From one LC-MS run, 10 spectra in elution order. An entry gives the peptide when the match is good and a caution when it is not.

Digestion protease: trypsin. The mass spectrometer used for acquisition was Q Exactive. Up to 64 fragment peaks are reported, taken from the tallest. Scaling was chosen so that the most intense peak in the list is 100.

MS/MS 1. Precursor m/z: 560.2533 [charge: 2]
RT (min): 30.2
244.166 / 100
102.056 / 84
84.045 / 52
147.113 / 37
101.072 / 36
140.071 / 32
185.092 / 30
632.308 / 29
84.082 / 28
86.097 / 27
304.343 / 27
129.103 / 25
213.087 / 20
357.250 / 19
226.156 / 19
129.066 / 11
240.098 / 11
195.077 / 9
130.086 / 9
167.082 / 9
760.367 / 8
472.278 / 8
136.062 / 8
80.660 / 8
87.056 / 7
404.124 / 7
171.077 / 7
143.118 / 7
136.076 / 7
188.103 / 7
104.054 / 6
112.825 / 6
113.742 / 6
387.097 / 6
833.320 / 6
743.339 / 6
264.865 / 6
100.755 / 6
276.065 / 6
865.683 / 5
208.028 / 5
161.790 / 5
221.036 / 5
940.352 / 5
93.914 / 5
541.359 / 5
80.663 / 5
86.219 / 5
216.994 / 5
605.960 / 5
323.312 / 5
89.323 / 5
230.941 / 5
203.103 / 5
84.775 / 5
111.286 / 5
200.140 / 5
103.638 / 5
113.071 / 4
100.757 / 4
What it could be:
#1 ETEQC[+57.0215]DLPK, 0.98
PTMs: carbamidomethylation on C5
Theoretical neutral mass: 1118.4914 Da
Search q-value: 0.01
Explained peaks:
- 147.113: y1
- 244.166: y2
- 357.250: y3
- 472.278: y4
- 632.308: y5
- 760.367: y6
- 129.103: y1-H2O
- 130.086: y1-NH3
- 226.156: y2-H2O
- 743.339: y6-NH3
- 213.087: b2-H2O
- 102.056: a1
- 203.103: a2
- 276.065: internal C[+57.0215]D
- 404.124: internal QC[+57.0215]D
- 84.045: immonium E-H2O
- 84.082: immonium K-NH3
- 86.097: immonium L/I
- 101.072: immonium Q

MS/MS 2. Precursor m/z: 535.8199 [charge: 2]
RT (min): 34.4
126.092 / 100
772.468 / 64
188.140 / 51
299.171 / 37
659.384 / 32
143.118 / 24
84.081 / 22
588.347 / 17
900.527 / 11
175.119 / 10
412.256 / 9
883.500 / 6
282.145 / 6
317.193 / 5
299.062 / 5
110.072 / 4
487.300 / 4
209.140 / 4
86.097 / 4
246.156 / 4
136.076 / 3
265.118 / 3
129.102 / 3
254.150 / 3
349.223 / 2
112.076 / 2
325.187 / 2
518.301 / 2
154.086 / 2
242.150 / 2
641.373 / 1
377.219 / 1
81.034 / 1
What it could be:
#1 IGAGLALDGKR, 0.50
Explained peaks:
- 175.119: y1
- 588.347: y5
- 659.384: y6
- 772.468: y7
- 900.527: y9
- 242.150: b3
- 299.171: b4
- 412.256: b5
- 641.373: y6-H2O
- 883.500: y9-NH3
- 143.118: a2
- 84.081: immonium K-NH3
- 86.097: immonium L/I

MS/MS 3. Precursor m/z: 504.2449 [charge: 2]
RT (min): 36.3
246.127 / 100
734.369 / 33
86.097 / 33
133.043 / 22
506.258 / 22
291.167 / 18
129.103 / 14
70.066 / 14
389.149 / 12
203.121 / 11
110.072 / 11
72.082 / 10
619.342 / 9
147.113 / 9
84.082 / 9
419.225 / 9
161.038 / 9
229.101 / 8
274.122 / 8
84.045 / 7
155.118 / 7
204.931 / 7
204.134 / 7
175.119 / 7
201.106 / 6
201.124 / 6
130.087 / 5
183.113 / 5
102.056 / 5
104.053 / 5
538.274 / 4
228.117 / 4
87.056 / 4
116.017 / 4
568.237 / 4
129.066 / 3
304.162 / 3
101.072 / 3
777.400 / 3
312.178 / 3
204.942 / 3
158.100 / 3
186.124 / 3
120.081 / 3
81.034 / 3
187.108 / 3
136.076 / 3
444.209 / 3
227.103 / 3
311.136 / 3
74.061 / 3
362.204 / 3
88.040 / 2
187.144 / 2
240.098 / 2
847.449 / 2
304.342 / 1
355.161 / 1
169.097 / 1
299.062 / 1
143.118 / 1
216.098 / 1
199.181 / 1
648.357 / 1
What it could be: no confident match

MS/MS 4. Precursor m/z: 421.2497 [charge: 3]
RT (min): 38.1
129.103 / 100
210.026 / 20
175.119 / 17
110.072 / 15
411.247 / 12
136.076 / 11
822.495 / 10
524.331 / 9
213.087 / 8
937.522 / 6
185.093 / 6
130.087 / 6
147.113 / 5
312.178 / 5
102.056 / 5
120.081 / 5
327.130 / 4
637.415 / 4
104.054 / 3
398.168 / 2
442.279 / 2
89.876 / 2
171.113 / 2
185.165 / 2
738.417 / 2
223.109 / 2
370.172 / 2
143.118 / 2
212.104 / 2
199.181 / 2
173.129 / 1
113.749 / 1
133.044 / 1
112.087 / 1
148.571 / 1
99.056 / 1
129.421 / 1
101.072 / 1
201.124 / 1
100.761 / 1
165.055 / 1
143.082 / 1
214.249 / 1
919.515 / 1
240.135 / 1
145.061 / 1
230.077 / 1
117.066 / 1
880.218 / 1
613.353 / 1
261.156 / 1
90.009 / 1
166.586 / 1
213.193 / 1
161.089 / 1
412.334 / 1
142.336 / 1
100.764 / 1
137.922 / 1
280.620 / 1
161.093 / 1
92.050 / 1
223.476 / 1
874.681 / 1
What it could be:
#1 VKPDGGALLVHR, 0.90
PTMs: none
Theoretical neutral mass: 1260.7303 Da
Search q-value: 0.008
Explained peaks:
- 175.119: y1
- 312.178: y2
- 411.247: y3
- 524.331: y4
- 637.415: y5
- 822.495: y8
- 937.522: y9
- 738.417: b8
- 919.515: y9-H2O
- 240.135: b5-H2O^2
- 230.077: internal DGG
- 327.130: internal PDGG
- 398.168: internal PDGGA
- 110.072: immonium H
- 112.087: immonium R-NH3

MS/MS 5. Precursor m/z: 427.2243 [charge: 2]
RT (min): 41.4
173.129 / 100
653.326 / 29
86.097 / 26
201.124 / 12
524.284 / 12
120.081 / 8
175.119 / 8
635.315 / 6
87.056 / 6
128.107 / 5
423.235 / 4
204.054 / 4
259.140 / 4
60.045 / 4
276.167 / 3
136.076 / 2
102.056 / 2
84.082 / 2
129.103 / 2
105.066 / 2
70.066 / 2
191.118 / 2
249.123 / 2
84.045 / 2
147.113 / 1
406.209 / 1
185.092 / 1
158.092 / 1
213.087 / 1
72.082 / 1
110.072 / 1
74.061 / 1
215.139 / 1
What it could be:
#1 SIETFTR, 0.90
PTMs: none
Theoretical neutral mass: 852.4341 Da
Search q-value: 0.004
Explained peaks:
- 175.119: y1
- 276.167: y2
- 423.235: y3
- 524.284: y4
- 653.326: y5
- 201.124: b2
- 158.092: y1-NH3
- 259.140: y2-NH3
- 406.209: y3-NH3
- 635.315: y5-H2O
- 60.045: a1
- 173.129: a2
- 249.123: internal TF
- 74.061: immonium T
- 84.045: immonium E-H2O
- 86.097: immonium L/I
- 102.056: immonium E
- 120.081: immonium F

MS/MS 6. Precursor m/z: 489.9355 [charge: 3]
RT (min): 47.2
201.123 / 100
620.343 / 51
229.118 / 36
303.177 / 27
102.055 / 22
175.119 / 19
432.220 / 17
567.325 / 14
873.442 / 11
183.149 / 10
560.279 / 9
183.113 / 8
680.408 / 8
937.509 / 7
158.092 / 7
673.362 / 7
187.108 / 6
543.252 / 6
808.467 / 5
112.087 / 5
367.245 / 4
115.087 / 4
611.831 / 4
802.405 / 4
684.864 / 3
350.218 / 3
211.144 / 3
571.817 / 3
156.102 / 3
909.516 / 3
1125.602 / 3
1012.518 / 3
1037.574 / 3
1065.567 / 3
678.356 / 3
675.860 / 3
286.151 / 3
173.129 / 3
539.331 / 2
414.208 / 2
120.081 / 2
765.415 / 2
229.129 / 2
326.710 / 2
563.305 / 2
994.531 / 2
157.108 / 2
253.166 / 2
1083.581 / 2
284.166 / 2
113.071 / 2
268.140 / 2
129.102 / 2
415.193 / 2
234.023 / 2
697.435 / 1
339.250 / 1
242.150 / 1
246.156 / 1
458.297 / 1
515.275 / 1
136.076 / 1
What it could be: none found

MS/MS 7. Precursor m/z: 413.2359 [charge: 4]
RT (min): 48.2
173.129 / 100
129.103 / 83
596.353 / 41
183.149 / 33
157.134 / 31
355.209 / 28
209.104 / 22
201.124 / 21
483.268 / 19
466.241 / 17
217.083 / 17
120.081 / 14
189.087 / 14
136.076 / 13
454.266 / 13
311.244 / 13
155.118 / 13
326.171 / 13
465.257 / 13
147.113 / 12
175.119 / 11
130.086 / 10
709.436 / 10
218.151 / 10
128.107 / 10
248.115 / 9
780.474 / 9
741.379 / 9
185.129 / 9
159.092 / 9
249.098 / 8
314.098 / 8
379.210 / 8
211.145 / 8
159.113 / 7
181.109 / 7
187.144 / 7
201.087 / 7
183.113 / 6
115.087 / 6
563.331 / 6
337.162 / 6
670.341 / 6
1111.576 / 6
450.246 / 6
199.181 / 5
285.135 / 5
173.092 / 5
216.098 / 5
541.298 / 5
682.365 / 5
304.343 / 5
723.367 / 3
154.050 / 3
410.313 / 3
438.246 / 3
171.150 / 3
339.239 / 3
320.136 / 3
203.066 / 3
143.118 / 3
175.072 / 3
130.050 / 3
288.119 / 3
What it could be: unknown

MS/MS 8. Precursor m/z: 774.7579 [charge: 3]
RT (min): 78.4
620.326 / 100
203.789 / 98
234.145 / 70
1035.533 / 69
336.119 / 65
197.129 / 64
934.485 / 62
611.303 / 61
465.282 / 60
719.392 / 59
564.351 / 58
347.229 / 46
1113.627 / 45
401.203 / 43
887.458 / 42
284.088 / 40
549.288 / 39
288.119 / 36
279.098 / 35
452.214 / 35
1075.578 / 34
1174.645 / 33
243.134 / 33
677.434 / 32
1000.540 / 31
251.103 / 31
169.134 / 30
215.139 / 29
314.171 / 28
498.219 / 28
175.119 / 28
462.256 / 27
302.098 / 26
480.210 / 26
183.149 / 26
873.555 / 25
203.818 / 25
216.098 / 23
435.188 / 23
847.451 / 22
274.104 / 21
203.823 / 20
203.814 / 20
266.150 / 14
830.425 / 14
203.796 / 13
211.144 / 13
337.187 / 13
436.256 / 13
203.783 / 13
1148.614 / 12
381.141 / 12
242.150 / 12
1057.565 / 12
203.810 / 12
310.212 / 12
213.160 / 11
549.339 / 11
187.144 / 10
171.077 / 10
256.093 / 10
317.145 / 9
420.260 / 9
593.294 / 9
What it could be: no reliable match

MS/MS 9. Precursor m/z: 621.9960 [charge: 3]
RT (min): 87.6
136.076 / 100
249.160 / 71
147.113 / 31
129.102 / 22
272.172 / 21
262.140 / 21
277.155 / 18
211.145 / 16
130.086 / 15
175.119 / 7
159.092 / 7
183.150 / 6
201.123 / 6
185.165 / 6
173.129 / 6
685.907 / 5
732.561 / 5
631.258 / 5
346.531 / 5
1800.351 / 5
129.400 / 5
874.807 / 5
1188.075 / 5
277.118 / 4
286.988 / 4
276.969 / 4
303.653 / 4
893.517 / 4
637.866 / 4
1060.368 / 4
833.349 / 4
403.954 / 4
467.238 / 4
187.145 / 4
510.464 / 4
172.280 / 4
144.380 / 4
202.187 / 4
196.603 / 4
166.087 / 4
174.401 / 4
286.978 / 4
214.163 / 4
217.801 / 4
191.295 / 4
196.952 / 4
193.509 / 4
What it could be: none found

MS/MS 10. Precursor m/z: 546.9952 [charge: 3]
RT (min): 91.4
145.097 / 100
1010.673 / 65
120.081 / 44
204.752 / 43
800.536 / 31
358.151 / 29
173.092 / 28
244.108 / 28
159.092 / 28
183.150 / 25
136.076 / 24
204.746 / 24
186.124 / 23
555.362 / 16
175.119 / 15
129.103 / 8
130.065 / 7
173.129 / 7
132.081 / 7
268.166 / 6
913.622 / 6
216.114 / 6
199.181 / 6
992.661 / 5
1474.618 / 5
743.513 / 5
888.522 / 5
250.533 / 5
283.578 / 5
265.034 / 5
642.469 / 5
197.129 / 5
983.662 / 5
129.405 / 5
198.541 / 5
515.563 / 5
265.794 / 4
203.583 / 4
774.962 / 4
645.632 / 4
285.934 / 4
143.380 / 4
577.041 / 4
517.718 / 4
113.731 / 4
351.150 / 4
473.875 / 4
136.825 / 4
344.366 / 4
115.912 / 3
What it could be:
#1 TAGWNVPIGTLLRLK, 0.90
PTMs: none
Theoretical neutral mass: 1637.9617 Da
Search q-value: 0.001
Explained peaks:
- 642.469: y5
- 743.513: y6
- 800.536: y7
- 913.622: y8
- 1010.673: y9
- 173.092: b2
- 129.103: y1-H2O
- 992.661: y9-H2O
- 145.097: a2
- 268.166: internal PIG
- 358.151: internal GWN
- 159.092: immonium W